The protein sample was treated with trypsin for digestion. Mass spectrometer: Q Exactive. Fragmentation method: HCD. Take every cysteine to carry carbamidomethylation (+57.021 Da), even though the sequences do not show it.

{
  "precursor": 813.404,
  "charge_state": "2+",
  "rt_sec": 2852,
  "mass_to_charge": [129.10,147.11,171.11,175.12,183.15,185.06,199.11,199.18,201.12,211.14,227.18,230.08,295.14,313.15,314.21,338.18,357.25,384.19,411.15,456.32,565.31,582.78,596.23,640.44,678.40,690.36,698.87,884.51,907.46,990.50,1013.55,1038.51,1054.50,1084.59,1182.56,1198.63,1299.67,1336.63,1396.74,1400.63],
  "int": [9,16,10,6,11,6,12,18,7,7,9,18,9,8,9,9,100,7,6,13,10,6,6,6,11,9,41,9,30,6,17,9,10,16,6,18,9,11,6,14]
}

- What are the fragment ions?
  147.11 = y1+, 357.25 = y3+, 456.32 = y4+, 640.44 = y6+, 884.51 = y8+, 1013.55 = y9+, 1084.59 = y10+, 1198.63 = y11+, 1299.67 = y12+, 1396.74 = y13+, 698.87 = y13++, 230.08 = b2+, 129.10 = y1-H2O+, 690.36 = y13-NH3++, 411.15 = b4-NH3+, 596.23 = b6-NH3+, 171.11 = int AV, 183.15 = int PI-CO, 199.11 = int PT, 211.14 = int PI, 295.14 = int NPT-H2O, 313.15 = int NPT, 384.19 = int PTNA

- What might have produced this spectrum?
  DNPTNAEEDLAVPIK (prob. 99%)

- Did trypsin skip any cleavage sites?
  No site was missed.

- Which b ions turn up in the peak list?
  b2.

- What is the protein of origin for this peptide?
  Amine oxidase domain-containing protein (PSYICH_LOCUS12504, A0A9P0D8A2), residues 435 to 449.

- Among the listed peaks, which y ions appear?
  y1, y3, y4, y6, y8, y9, y10, y11, y12 and y13.